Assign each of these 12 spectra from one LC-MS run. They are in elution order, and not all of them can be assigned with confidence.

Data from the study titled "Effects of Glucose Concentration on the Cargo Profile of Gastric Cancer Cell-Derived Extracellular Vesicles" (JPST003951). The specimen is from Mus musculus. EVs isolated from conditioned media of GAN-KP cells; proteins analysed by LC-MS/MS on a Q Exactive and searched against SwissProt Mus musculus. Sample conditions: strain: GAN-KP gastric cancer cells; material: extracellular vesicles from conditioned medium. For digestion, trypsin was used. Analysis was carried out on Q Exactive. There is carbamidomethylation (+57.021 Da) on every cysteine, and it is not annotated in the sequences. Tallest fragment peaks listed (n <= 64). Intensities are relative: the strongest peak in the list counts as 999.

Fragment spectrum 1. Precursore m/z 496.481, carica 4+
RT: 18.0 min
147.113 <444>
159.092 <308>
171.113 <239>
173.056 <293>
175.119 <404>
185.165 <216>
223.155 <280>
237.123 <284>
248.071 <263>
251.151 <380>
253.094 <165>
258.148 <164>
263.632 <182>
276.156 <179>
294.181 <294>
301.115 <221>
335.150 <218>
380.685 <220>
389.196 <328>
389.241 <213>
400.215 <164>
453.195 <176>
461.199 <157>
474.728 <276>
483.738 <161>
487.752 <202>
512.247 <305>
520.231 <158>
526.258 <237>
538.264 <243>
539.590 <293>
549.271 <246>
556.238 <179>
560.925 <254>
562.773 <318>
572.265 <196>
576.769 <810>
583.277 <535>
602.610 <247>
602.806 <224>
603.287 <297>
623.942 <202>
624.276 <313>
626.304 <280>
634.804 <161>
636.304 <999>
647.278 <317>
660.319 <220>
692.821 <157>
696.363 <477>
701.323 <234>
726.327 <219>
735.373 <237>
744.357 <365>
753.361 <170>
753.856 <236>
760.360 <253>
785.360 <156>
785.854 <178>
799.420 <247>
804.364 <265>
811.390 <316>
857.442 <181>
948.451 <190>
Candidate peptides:
#1 IGDQWDKQHDLGHM(+15.99)MR (confidence 50%)
#2 IGDQWDKQHDLGHMM(+15.99)R (confidence 35%)
The fragments leave the site open.
Source protein: Fibronectin (Fn1, P11276)
Ions assigned (first sequence): 159.092 = imm W, 171.113 = b2, 175.119 = y1, 258.148 = a3, 380.685 = y6^2, 389.196 = y3-64, 453.195 = y3, 526.258 = y4-64, 583.277 = y5-64, 602.806 = y10-64^2, 623.942 = y15^3, 624.276 = y15^3 M+1, 634.804 = y10^2, 647.278 = y5, 696.363 = y6-64, 753.361 = y12-64^2, 753.856 = y12-64^2 M+1, 760.360 = y6, 785.360 = y12^2, 811.390 = y7-64, 948.451 = y8-64

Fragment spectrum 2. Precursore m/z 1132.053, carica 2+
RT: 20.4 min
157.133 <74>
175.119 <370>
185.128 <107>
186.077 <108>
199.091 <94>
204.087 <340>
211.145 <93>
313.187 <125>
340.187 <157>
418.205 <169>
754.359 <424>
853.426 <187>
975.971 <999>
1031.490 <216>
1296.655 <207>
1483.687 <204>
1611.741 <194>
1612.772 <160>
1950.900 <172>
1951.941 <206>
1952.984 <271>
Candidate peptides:
#1 ALQPLEEGEGEEKVAHQAGDR (confidence 90%)
Elemental formula: C94H151N29O36; Share of listed intensity explained: 67%; Source protein: Major vault protein (Mvp, Q9EQK5)
Ions assigned: 157.133 = a2, 175.119 = y1, 185.128 = b2, 211.145 = internal PL, 313.187 = b3, 340.187 = internal PLE, 418.205 = y4, 754.359 = y7, 853.426 = y8, 975.971 = y18^2, 1031.490 = y19-17^2, 1611.741 = y15, 1950.900 = y18

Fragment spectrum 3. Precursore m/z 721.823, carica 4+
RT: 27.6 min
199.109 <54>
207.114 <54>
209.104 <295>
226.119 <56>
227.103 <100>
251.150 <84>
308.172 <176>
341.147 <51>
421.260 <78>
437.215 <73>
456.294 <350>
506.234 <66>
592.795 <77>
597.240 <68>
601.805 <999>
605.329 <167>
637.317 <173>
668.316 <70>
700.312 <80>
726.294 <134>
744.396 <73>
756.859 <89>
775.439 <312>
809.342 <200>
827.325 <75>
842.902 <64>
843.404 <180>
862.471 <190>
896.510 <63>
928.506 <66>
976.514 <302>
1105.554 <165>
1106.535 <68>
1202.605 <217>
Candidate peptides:
#1 HLDACETMGNATAICSDKTGTLTM(+15.99)NR (confidence 90%)
Elemental formula: C113H190N36O44S4; Share of listed intensity explained: 15%
Ions assigned: 251.150 = b2, 437.215 = b4, 597.240 = b5, 668.316 = y12-64^2, 700.312 = y12^2, 726.294 = b6, 744.396 = y7-64, 756.859 = y13^2, 827.325 = b7, 842.902 = y15^2

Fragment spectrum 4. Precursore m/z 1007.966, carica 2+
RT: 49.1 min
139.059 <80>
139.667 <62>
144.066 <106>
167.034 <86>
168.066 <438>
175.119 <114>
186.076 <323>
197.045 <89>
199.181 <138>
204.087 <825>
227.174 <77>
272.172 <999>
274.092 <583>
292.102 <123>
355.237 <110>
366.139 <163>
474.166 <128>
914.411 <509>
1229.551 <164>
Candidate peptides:
#1 LIQNMDASVEPCTDFFK (confidence 85%)
#2 something unlisted (confidence 15%)
Elemental formula: C88H135N21O29S2; Share of listed intensity explained: 19%; Source protein: Neprilysin (Mme, Q61391)
Ions assigned: 199.181 = a2, 227.174 = b2, 355.237 = b3, 914.411 = y7, 1229.551 = y10

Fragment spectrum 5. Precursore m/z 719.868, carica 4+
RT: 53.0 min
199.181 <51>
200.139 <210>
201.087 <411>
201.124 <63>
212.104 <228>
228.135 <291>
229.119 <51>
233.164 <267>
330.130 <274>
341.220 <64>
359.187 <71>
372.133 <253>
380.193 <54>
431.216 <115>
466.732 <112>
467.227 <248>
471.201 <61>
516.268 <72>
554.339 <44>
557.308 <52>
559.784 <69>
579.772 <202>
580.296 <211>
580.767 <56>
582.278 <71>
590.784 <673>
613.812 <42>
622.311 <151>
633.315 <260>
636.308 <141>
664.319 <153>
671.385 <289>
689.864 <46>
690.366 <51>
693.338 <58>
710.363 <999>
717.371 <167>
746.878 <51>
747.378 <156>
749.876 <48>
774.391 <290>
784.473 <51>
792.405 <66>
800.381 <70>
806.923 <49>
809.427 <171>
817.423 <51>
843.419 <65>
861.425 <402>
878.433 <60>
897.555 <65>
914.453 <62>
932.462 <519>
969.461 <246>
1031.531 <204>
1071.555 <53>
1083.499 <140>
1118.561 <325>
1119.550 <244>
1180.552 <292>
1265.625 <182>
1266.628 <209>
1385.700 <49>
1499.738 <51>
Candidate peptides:
#1 AEEVKQDKDDIINIFSVASGHLYER (confidence 99%)
Elemental formula: C126H198N34O43; Share of listed intensity explained: 50%; Source protein: UDP-glucose:glycoprotein glucosyltransferase 1 (Uggt1, Q6P5E4)
Ions assigned: 200.139 = internal IN-28, 201.087 = b2, 201.124 = internal EV-28, 228.135 = internal IN, 229.119 = internal EV, 330.130 = b3, 341.220 = internal IIN, 359.187 = y5^2, 431.216 = y7^2, 466.732 = y8^2, 467.227 = y3, 516.268 = y9^2, 559.784 = y10^2, 579.772 = b10^2, 633.315 = y11^2, 636.308 = b11^2, 689.864 = y12^2, 690.366 = y12^2 M+1, 717.371 = y5, 746.878 = y13^2, 749.876 = b13^2, 774.391 = y6, 800.381 = b7, 843.419 = y7-18, 861.425 = y7, 914.453 = y8-18, 932.462 = y8, 1031.531 = y9, 1071.555 = b20-18^2, 1118.561 = y10, 1265.625 = y11, 1266.628 = y11 M+1

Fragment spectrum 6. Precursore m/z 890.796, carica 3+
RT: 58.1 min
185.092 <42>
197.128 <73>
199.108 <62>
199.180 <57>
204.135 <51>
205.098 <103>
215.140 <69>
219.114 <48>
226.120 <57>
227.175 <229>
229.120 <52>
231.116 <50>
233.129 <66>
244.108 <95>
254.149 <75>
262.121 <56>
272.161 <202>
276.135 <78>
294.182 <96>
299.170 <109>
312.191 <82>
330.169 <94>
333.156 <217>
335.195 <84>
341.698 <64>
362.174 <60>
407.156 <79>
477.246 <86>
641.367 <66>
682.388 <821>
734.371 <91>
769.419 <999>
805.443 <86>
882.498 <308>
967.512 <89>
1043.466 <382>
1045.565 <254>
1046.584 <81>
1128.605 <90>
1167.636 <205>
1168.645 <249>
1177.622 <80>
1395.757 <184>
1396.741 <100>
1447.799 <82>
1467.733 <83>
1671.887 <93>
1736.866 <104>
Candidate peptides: none found

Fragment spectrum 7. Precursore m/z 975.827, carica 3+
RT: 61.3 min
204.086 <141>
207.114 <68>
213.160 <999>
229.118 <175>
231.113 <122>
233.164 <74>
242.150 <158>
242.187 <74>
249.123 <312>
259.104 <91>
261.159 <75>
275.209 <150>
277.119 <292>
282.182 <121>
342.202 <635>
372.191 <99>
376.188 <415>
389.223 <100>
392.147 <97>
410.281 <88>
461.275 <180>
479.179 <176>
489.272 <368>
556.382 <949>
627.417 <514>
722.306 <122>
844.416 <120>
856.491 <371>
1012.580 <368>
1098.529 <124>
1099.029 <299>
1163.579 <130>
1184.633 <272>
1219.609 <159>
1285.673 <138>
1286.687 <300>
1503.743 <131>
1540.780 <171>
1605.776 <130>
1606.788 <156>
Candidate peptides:
#1 IVEFLQSFDEITAM(+15.99)TGDGVNDAPALKK (confidence 90%)
Elemental formula: C129H205N31O44S; Share of listed intensity explained: 79%; Source protein: Sarcoplasmic/endoplasmic reticulum calcium ATPase 2 (Atp2a2, O55143)
Ions assigned: 213.160 = b2, 229.118 = internal VE, 233.164 = internal FL-28, 242.150 = internal LQ, 242.187 = internal LK, 249.123 = internal EF-28, 261.159 = internal FL, 275.209 = y2, 277.119 = internal EF, 282.182 = internal PAL, 342.202 = b3, 376.188 = internal VEF, 392.147 = internal FDE, 461.275 = a4, 479.179 = internal SFDE, 489.272 = b4, 556.382 = y5, 627.417 = y6, 856.491 = y8, 1012.580 = y10, 1098.529 = y21^2, 1099.029 = y21^2 M+1, 1184.633 = y12, 1285.673 = y13, 1503.743 = y15

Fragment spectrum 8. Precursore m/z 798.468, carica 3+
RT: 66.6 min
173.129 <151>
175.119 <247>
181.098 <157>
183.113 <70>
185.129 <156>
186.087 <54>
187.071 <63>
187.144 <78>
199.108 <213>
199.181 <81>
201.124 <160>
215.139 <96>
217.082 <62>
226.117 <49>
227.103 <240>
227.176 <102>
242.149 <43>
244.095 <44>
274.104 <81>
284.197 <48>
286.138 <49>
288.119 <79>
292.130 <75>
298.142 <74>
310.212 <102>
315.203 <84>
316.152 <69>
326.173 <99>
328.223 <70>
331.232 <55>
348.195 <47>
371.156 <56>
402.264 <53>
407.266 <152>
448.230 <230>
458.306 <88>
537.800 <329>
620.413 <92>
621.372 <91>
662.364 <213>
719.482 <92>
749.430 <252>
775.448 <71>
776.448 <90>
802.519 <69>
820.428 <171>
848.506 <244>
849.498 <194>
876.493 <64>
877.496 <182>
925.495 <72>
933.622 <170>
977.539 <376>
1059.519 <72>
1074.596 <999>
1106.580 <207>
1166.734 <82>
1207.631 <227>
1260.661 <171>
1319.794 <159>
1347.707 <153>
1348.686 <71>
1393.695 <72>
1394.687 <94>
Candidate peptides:
#1 KLAPPLVTLLSGEPEVQYVALR (confidence 99%)
Elemental formula: C111H185N27O31; Share of listed intensity explained: 63%; Source protein: AP-2 complex subunit beta (Ap2b1, Q9DBG3)
Ions assigned: 173.129 = internal VT-28, 175.119 = y1, 183.113 = internal VT-18, 185.129 = internal LA, 187.071 = internal GE, 187.144 = internal TL-28, 199.108 = internal EP-28, 199.181 = internal LL-28, 201.124 = internal VT, 215.139 = internal TL, 227.103 = internal EP, 227.176 = internal LL, 274.104 = internal SGE, 284.197 = internal VAL, 292.130 = internal QY, 310.212 = internal PLV, 326.173 = internal PEV, 328.223 = internal TLL, 371.156 = internal SGEP, 407.266 = internal PPLV, 458.306 = y4, 537.800 = y9^2, 620.413 = b6, 621.372 = y5, 719.482 = b7, 749.430 = y6, 802.519 = b8-18, 848.506 = y7, 933.622 = b9, 977.539 = y8, 1074.596 = y9, 1260.661 = y11, 1319.794 = b13

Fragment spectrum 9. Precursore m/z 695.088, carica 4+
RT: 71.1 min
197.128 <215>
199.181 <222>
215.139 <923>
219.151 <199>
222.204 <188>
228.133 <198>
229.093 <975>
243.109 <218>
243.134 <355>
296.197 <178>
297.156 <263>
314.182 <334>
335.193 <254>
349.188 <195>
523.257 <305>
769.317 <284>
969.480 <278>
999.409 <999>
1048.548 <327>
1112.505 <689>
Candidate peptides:
#1 GGNIGDGGGAADRVINQILTEMDGMSTK (confidence 60%)
#2 something unlisted (confidence 40%)
Ions assigned: 197.128 = internal LT-18, 215.139 = internal LT, 228.133 = internal NI, 229.093 = b3, 243.109 = internal NQ, 335.193 = y3, 523.257 = y5, 769.317 = y7, 999.409 = y9, 1112.505 = y10

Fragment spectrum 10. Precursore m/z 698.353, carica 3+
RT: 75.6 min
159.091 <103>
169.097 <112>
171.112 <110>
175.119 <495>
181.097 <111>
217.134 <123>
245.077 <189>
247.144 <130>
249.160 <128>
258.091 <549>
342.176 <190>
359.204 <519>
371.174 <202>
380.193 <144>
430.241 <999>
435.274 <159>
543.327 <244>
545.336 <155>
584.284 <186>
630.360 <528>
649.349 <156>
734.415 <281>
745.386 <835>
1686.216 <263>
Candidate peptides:
#1 AAAPCIIFFDELDSLAPSR (confidence 90%)
Elemental formula: C94H145N23O29S; Share of listed intensity explained: 73%; Source protein: Peroxisomal ATPase PEX6 (Pex6, Q99LC9)
Ions assigned: 169.097 = internal AP, 175.119 = y1, 245.077 = internal DE, 258.091 = internal PC, 342.176 = y3-17, 359.204 = y3, 371.174 = internal PCI, 430.241 = y4, 543.327 = y5, 584.284 = b6, 630.360 = y6, 745.386 = y7

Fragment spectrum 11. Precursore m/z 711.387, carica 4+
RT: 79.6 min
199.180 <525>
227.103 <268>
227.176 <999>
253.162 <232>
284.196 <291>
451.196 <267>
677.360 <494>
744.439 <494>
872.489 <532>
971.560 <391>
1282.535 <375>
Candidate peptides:
#1 ILLLDEATSALDTESEAVVQAALDKAR (confidence 60%)
#2 something unlisted (confidence 40%)
Ions assigned: 199.180 = a2, 227.176 = b2, 744.439 = y7, 872.489 = y8, 971.560 = y9

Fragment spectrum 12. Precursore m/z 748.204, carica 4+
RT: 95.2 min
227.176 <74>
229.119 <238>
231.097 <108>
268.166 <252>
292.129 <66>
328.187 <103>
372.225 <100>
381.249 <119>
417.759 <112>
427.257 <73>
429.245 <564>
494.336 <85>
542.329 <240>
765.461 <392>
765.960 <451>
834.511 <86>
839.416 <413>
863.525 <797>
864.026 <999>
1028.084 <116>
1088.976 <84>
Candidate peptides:
#1 LAPAVLLSGLTEVPVPTRFLFLLLGPAGK (confidence 60%)
#2 something unlisted (confidence 40%)
Ions assigned: 227.176 = internal LL, 229.119 = internal EV, 231.097 = internal TE, 268.166 = internal PAV, 372.225 = y4, 381.249 = internal PAVL, 429.245 = y5, 494.336 = internal PAVLL, 542.329 = y6, 765.461 = y14^2, 765.960 = y14^2 M+1, 863.525 = y16^2, 864.026 = y16^2 M+1